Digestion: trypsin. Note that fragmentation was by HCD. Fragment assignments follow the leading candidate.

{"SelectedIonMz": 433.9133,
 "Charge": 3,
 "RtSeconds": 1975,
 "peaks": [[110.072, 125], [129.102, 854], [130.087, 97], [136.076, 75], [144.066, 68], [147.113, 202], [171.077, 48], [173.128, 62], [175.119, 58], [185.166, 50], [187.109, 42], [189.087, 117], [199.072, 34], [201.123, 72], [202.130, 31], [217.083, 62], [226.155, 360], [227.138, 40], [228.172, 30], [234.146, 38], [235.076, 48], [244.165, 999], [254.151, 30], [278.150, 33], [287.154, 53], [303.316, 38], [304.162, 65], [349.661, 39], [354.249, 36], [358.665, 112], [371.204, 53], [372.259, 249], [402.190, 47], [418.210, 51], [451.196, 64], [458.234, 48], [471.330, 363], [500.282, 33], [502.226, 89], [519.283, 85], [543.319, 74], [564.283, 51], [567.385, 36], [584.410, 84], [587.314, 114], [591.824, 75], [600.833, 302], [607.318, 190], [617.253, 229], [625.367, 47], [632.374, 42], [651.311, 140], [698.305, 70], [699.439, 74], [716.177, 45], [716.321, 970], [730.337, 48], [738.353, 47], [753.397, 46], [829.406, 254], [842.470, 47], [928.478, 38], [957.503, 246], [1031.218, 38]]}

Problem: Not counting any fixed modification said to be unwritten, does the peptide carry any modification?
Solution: No, none.

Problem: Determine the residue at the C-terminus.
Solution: Residue: lysine (K).

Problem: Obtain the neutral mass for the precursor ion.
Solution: Computed: 1298.718 Da. Method: (m/z − 1.00728) × 3.

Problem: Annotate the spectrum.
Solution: 129.102 = y(1)-H2O; 130.087 = y(1)-NH3; 147.113 = y(1); 187.109 = a(2); 189.087 = int. TD-CO; 199.072 = int. TD-H2O; 217.083 = int. TD; 226.155 = y(2)-H2O; 227.138 = y(2)-NH3; 228.172 = int. VK; 244.165 = y(2); 349.661 = b(6)-H2O^2+; 354.249 = y(3)-H2O; 358.665 = b(6)^2+; 371.204 = b(3); 372.259 = y(3); 471.330 = y(4); 502.226 = int. DRET; 543.319 = y(9)^2+; 567.385 = y(5)-NH3; 584.410 = y(5); 591.824 = y(10)-H2O^2+; 600.833 = y(10)^2+; 698.305 = b(6)-H2O; 699.439 = y(6); 716.321 = b(6); 829.406 = b(7); 928.478 = b(8)

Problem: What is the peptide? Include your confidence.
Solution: VDRETDIVKPK
Chance of being right: 99%

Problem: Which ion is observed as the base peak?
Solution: m/z 244.165, ion y(2), the last 2 residues (PK), charge 1+.

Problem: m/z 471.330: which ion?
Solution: The ion y(4) gives the peak at m/z 471.330; it corresponds to the last 4 residues (VKPK), charge 1+.

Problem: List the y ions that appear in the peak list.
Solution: y1, y2, y3, y4, y5, y6, y9 and y10.